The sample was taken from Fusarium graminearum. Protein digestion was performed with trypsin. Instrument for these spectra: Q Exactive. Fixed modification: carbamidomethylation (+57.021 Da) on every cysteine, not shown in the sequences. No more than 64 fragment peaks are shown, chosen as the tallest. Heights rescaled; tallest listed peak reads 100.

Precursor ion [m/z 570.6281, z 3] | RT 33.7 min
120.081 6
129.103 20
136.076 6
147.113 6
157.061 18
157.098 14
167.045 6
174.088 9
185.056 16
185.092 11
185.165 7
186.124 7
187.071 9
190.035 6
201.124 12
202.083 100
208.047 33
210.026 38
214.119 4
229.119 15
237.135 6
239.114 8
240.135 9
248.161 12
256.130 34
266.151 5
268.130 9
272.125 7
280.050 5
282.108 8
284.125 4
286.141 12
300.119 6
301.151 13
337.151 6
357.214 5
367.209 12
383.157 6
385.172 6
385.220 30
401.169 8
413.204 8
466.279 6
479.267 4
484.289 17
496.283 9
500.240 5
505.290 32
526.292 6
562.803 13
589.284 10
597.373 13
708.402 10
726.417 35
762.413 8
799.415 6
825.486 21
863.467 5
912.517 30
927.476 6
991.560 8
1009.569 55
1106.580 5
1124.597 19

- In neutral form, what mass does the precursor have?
  Multiplying (m/z − 1.00728) by 3 gives a neutral mass of 1708.862 Da.

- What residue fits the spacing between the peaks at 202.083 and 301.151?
  The residue matching the gap of 99.068 is valine (V), residue mass 99.068.

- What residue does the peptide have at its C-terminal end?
  It is lysine (K).

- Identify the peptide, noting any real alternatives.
  * SNVEGVDPSVEIVHTK (99%)

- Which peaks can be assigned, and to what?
  129.103 = y1-H2O; 147.113 = y1; 157.098 = GV internal; 174.088 = a2; 185.056 = b2-NH3; 185.092 = PS internal; 186.124 = NV-CO internal; 187.071 = EG internal; 201.124 = VE-CO internal; 202.083 = b2; 214.119 = NV internal; 229.119 = VE internal; 237.135 = VH internal; 239.114 = HT internal; 248.161 = y2; 268.130 = VEG-H2O internal; 272.125 = GVD internal; 282.108 = DPS-H2O internal; 284.125 = b3-NH3; 286.141 = VEG internal; 300.119 = DPS internal; 301.151 = b3; 367.209 = y3-H2O; 385.220 = y3; 401.169 = EGVD internal; 413.204 = PSVE internal; 466.279 = y4-H2O; 484.289 = y4; 496.283 = y9-H2O 2+; 505.290 = y9 2+; 526.292 = PSVEI internal; 562.803 = y10 2+; 597.373 = y5; 708.402 = y6-H2O; 726.417 = y6; 825.486 = y7; 912.517 = y8; 991.560 = y9-H2O; 1009.569 = y9; 1106.580 = y10-H2O; 1124.597 = y10

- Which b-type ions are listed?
  b2 and b3.

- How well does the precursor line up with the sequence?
  The theoretical value, m/z 570.6283, yields a relative error of -0.4 ppm.

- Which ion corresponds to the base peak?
  That peak, m/z 202.083, is b2: the first 2 residues (SN), charge 1+.

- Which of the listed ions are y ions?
  y1, y2, y3, y4, y5, y6, y7, y8, y9 and y10.